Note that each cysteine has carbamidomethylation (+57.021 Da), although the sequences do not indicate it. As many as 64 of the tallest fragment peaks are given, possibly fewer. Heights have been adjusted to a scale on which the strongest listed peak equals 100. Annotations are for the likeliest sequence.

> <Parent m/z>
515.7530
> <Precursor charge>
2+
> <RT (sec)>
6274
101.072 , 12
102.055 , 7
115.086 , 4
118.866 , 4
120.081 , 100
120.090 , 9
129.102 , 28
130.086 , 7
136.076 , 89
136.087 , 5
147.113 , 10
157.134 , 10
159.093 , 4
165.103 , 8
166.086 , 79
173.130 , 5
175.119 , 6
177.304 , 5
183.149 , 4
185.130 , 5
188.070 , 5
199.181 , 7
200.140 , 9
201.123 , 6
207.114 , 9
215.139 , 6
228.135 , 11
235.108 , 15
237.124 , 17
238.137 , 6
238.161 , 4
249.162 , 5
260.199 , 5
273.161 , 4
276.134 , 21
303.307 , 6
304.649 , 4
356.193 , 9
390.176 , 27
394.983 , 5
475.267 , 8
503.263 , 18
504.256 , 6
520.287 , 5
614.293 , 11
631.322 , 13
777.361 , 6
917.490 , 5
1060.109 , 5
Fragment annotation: 101.07 is imm(Q), 120.08 is imm(F), 136.08 is imm(Y), 166.09 is y1, 200.14 is int(NI-CO), 207.11 is int(YA-CO), 228.14 is int(NI), 235.11 is int(YA), 237.12 is y2, 276.13 is b2, 356.19 is int(QNI), 390.18 is b3, 475.27 is a4, 503.26 is b4, 614.29 is b5-NH3, 631.32 is b5, 777.36 is b6-NH3
Sequence: FQNIQYAF
Match confidence: very strong
Mods: none
Molecular formula: C50H67N11O13
Calculated mass: 1029.4920 Da
Backbone bonds with an ion: 6 of 7
Precursor neutral mass: 1029.491 Da
Specificity: one end was not made by the enzyme
Residues whose order the peaks leave open: F1-Q2

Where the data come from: Digested with trypsin. Frag. method: HCD.